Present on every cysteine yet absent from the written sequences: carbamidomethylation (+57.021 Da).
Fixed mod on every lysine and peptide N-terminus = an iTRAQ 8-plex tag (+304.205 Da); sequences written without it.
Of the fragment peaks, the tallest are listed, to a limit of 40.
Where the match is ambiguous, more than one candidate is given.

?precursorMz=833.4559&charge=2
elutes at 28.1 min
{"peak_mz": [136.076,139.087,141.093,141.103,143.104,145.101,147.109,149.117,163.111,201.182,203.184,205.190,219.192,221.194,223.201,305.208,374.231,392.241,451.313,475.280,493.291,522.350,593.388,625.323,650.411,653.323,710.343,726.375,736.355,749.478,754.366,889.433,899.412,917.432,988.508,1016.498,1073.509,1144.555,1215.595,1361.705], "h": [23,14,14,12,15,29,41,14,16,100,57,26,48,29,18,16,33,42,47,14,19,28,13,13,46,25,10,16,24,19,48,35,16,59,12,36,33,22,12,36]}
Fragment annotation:
451.313 y1
522.350 y2
593.388 y3
650.411 y4
749.478 y5
392.241 b1
493.291 b2
653.323 b3
754.366 b4
917.432 b5
1016.498 b6
1073.509 b7
1144.555 b8
1215.595 b9
475.280 b2-H2O
736.355 b4-H2O
899.412 b5-H2O
625.323 a3
726.375 a4
889.433 a5
988.508 a6
136.076 Imm-Y
305.208 intact tag
Possible peptides:
1) STCTYVGAAK - almost certain
Modifications: only the fixed ones
Formula: C58[13C]14H120N18[15N]2O22S
Monoisotopic mass: 1664.9017 Da
Precursor mass error: -2.7 ppm
Cleavages seen: 9 of 9
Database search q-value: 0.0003
Neutral mass: 1664.897 Da

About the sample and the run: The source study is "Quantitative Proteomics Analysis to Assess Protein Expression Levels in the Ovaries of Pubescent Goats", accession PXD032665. The sample was taken from Capra hircus. The sample: strain: Anhui white goat; material: ovary; itraq mix: prepubertal and pubertal ovaries. Proteolytic enzyme: trypsin. The measurements were made on Q Exactive HF.